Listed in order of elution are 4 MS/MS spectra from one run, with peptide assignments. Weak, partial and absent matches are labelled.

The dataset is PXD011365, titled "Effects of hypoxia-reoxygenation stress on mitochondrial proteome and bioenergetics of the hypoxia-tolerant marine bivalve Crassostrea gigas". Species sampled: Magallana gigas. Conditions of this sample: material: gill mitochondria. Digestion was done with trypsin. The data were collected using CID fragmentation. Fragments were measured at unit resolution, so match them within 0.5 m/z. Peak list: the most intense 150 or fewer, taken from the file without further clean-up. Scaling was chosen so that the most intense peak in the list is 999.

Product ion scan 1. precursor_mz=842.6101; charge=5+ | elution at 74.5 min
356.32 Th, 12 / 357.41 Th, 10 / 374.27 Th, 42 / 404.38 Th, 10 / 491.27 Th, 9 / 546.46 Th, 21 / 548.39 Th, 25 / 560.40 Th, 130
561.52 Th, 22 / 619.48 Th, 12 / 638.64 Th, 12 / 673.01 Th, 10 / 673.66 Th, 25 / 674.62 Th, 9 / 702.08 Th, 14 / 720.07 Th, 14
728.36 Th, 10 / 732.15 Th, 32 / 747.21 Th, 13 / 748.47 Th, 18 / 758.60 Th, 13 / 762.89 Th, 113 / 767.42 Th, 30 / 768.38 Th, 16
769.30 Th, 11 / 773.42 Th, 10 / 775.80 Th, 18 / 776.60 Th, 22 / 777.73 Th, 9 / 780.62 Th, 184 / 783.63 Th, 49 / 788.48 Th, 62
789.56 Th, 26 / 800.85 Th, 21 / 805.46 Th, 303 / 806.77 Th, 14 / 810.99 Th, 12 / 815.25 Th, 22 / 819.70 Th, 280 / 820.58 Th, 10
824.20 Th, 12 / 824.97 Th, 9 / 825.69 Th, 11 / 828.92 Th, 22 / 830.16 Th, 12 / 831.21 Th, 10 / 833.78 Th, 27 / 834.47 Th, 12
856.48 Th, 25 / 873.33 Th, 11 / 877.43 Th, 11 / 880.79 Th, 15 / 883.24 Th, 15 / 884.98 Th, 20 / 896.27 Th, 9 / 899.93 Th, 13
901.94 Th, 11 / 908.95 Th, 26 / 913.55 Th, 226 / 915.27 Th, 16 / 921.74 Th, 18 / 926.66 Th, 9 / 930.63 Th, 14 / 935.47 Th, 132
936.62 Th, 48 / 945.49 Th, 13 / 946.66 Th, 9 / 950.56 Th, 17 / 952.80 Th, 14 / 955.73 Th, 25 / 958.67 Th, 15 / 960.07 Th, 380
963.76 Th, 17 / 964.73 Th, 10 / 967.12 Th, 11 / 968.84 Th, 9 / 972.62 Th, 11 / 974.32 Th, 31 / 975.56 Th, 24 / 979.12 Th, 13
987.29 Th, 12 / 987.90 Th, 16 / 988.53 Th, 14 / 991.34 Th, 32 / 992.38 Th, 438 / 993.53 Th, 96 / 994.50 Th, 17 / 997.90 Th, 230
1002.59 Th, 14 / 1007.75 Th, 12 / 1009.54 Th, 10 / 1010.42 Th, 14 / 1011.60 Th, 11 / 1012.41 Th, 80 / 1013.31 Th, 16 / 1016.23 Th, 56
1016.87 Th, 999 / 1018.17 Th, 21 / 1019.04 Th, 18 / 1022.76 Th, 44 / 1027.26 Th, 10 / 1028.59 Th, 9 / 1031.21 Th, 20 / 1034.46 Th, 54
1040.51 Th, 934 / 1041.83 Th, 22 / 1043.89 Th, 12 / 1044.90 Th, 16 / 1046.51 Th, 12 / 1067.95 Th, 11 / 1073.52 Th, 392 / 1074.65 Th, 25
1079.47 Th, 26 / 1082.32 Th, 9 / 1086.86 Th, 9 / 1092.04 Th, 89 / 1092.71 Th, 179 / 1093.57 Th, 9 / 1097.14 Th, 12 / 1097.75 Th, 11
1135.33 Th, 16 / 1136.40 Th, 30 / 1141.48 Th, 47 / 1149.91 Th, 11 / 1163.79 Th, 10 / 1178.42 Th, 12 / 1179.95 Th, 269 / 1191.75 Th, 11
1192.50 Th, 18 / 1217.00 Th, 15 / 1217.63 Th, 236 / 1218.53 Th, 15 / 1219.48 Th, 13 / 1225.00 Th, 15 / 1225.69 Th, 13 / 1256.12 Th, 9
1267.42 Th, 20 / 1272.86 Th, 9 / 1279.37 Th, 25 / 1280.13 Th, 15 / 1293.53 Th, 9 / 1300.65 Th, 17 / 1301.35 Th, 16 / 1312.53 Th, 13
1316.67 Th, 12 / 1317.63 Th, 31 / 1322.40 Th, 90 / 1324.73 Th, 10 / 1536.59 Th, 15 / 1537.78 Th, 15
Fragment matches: y3 +QVK 374.27; y4 +W 560.40; y6 +DL 788.48; y7 +F 935.47; y8 +G 992.38; y9 2+ +V 546.46; b13 2+ 783.63; b24 3+ 960.07; b25 3+ +I 997.90; b26 3+ +G 1016.87; b28 3+ +AV 1073.52; b31 3+ +GFD 1179.95; b32 3+ +L 1217.63; b18 2+ or b27 3+ 1040.51; b34 3+ or y23 2+ 1322.40; y4 isotope 561.52; y6 isotope 789.56; y7 isotope 936.62; y8 isotope 993.53
Best match: GKWVHPEIDNPEYTPDSNLYKYDDIGAVGFDLWQVK (confidence 0.99)
Mods: none | Matched intensity: 57%

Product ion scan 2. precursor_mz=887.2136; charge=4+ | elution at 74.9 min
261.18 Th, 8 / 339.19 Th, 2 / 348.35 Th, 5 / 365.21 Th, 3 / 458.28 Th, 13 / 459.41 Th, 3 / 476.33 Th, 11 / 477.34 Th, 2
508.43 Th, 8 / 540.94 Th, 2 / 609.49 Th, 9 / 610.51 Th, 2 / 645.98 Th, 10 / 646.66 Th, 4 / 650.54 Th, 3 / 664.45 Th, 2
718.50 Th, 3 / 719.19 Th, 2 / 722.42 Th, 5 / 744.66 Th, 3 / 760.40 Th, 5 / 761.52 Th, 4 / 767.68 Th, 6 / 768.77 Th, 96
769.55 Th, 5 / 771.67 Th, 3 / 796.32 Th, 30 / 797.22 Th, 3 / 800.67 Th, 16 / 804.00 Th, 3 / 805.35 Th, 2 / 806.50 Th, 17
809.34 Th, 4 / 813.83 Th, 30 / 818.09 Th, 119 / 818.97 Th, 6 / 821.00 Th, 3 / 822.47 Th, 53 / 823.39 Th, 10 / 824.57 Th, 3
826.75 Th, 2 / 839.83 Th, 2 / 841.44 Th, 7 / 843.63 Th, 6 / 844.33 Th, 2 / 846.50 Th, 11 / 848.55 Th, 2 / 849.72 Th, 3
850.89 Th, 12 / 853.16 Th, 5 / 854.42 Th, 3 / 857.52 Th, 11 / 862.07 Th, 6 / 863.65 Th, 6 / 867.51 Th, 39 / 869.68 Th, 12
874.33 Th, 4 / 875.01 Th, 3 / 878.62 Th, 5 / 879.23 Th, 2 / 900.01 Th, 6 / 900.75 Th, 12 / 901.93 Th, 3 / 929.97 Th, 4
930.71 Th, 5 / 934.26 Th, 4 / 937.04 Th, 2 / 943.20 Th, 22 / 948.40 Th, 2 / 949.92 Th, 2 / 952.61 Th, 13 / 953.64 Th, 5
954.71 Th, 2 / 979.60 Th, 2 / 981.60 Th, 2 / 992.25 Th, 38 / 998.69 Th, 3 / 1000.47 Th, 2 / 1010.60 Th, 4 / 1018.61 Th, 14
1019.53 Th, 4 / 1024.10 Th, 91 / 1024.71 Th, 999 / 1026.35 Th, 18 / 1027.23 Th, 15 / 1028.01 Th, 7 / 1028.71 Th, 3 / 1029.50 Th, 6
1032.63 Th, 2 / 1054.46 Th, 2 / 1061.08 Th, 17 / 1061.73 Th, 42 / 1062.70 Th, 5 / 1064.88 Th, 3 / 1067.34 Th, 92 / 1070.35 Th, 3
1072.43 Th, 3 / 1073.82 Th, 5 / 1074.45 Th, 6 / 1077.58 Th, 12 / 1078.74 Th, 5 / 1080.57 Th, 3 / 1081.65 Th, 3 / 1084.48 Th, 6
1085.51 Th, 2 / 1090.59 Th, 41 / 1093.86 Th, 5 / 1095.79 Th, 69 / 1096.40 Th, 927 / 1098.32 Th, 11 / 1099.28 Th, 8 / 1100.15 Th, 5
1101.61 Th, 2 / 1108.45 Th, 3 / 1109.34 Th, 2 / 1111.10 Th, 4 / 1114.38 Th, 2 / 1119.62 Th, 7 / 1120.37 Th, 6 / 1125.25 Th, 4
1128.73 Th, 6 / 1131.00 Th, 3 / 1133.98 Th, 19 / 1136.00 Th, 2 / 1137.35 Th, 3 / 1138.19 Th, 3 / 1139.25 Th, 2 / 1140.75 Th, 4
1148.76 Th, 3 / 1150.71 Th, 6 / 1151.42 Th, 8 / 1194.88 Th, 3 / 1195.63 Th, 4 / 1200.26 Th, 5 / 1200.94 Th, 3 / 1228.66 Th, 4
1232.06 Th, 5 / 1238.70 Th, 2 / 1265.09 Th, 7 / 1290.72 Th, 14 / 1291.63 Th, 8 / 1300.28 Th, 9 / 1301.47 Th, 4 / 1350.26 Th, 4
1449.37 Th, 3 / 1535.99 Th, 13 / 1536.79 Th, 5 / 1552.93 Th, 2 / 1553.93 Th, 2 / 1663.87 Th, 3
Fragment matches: y23 3+ 867.51; y25 3+ +QV 943.20; y26 3+ +F 992.25; y27 3+ +P 1024.10; y28 3+ +Q 1067.34
Best match: FLSQPFQVAEVFTGQEGKYVPLKETITGFER (confidence 0.90)
Mods: none | Matched intensity: 8%

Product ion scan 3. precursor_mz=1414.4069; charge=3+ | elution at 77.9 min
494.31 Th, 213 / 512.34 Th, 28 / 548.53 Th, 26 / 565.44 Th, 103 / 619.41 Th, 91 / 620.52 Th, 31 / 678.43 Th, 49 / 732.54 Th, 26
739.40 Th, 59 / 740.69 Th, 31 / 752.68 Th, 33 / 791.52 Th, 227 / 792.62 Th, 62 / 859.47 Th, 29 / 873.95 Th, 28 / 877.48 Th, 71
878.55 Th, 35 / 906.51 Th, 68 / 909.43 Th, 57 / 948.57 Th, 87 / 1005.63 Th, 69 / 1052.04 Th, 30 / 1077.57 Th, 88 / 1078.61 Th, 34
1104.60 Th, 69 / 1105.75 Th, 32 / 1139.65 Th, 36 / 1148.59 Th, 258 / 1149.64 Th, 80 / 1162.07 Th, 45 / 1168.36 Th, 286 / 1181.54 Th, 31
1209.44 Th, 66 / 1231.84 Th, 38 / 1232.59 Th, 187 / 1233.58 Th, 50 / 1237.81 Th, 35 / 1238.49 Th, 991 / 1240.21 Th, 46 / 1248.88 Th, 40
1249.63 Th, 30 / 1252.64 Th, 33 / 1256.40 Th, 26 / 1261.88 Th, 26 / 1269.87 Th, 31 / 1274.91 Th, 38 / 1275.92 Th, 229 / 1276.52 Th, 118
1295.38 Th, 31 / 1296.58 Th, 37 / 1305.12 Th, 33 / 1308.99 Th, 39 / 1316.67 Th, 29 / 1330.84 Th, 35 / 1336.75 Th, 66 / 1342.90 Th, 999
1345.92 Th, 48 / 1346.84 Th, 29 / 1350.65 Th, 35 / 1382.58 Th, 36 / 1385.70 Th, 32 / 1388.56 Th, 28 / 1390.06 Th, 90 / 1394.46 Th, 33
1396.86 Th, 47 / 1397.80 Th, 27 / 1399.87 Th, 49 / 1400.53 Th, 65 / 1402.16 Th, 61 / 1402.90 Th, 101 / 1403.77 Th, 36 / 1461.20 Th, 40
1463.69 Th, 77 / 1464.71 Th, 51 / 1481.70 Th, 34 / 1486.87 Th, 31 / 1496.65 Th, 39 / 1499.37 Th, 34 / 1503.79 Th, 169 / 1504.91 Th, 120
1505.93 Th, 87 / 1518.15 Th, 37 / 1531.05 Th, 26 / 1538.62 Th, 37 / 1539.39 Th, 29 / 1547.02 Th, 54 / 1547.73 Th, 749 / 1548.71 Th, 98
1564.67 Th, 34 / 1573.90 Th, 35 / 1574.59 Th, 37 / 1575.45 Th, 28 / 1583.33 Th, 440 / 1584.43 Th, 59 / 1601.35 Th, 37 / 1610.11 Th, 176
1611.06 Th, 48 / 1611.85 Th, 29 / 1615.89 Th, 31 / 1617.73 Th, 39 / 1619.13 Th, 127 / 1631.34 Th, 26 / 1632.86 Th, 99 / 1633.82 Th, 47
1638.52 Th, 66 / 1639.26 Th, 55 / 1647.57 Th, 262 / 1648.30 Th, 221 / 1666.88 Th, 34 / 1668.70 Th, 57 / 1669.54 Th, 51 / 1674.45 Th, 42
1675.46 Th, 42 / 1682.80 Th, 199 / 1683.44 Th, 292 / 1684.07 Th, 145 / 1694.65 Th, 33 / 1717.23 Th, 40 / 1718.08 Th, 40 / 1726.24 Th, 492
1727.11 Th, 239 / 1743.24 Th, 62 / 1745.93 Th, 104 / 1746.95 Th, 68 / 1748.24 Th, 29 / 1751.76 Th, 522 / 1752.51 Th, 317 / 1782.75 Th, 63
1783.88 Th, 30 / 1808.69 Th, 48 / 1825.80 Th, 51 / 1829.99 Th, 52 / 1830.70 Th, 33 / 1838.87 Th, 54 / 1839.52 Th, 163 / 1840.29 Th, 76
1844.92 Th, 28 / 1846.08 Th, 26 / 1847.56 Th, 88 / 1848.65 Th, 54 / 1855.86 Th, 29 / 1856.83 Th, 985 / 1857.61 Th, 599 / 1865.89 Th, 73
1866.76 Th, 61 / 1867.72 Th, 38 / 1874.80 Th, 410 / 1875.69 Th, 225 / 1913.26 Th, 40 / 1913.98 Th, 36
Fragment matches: y4 494.31; y5 +A 565.44; y6 +L 678.43; y7 +L 791.52; y8 +D 906.51; y9 +V 1005.63; y10 +V 1104.60; y11 +K 1232.59; y12 +I 1345.92; y13 +G 1402.90; y14 +T 1503.79; y15 +E 1632.86; y16 +L 1745.93; y25 2+ 1390.06; y28 2+ +PAF 1547.73; y30 2+ +EA 1647.57; y31 2+ +A 1682.80; y32 2+ +H 1751.76; y32 3+ 1168.36; y34 2+ +PI 1856.83; y35 3+ +L 1275.92; b8 877.48; b9 +A 948.57; b10 +E 1077.57; b11 +A 1148.59; b13 +PA 1316.67; b15 +FT 1564.67; b30 2+ 1619.13; b32 2+ +VD 1726.24; b35 2+ +LLA 1874.80; y34-H2O 2+ 1847.56; b30-H2O 2+ 1610.11; y7 isotope 792.62; b8 isotope 878.55; b10 isotope 1078.61; y10 isotope 1105.75; b11 isotope 1149.64; y11 isotope 1233.58; y12 isotope 1346.84; y13 isotope 1403.77; y14 isotope 1504.91; y15 isotope 1633.82; y16 isotope 1746.95
Best match: TDTVLPIHAEAPAFTEMSVEQEVLETGIKVVDLLAPYSK (confidence 0.99)
Mods: none | Matched intensity: 45%

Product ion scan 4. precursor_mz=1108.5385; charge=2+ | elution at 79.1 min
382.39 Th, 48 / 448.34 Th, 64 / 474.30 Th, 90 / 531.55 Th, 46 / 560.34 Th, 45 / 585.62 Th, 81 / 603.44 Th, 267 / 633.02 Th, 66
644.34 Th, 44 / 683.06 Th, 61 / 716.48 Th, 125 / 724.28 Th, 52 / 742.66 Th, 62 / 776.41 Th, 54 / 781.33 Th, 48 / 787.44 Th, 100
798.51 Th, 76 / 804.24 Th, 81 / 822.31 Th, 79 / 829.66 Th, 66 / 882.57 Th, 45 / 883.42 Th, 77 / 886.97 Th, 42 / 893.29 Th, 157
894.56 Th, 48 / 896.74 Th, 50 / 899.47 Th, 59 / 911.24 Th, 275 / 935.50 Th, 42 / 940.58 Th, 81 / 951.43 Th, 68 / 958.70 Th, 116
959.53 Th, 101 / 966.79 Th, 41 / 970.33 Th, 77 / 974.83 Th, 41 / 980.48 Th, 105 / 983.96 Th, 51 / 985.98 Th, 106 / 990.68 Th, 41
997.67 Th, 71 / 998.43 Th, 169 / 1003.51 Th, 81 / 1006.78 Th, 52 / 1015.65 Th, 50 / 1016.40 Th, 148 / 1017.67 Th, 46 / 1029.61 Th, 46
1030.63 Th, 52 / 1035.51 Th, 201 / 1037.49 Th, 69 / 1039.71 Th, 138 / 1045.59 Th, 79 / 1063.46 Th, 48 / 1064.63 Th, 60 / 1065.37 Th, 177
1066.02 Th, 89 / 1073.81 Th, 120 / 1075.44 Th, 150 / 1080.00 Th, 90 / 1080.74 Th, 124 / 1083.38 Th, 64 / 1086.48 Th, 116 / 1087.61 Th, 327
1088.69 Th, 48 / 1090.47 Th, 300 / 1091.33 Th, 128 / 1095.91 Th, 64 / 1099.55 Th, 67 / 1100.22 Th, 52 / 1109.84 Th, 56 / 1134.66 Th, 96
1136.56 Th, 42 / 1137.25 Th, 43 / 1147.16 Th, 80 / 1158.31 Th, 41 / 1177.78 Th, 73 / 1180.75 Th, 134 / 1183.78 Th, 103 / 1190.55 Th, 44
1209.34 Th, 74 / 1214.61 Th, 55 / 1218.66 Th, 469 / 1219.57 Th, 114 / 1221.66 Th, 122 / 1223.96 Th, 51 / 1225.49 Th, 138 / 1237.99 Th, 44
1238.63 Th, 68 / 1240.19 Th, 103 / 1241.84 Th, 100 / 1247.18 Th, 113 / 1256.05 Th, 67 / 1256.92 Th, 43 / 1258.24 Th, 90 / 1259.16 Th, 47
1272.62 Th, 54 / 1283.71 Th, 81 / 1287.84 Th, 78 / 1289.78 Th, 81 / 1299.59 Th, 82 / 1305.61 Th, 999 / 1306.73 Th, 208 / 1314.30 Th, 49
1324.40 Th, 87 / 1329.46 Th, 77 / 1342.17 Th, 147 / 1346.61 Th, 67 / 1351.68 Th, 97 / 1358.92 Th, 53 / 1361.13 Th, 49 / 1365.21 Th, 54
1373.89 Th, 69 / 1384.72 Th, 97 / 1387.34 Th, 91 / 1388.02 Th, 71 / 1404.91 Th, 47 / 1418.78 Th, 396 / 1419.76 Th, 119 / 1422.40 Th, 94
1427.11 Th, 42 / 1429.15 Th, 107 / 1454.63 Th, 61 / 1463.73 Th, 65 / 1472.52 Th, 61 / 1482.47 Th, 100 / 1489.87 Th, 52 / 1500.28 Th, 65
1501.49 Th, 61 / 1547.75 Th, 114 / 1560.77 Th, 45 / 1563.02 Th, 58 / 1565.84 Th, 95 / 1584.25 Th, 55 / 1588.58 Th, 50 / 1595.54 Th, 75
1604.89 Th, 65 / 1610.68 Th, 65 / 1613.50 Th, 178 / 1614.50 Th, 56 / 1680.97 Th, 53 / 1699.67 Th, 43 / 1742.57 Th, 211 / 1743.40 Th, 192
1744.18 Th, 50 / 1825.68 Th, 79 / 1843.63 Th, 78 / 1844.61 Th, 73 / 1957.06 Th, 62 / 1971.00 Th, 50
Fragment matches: y4 474.30; y5 +E 603.44; y6 +L 716.48; y7 +L 829.66; y8 +E 958.70; y9 +E 1087.61; y10 +M 1218.66; y11 +S 1305.61; y12 +L 1418.78; y13 +F 1565.84; y14 +D 1680.97; b8 911.24; b9 +S 998.43; b12 +MEE 1387.34; b14 +LL 1613.50; b15 +E 1742.57; b17 +TL 1957.06; y8-H2O 940.58; y13-H2O 1547.75; b8-H2O 893.29; b9-H2O 980.48; b13-H2O 1482.47; b16-H2O 1825.68; a8 883.42; y9 isotope 1088.69; y10 isotope 1219.57; y11 isotope 1306.73; y12 isotope 1419.76; b14 isotope 1614.50; b15 isotope 1743.40
Best match: DASFDDFLSMEELLETLLK (confidence 0.50) or DASFDDFLSMEELIETLLK (confidence 0.50)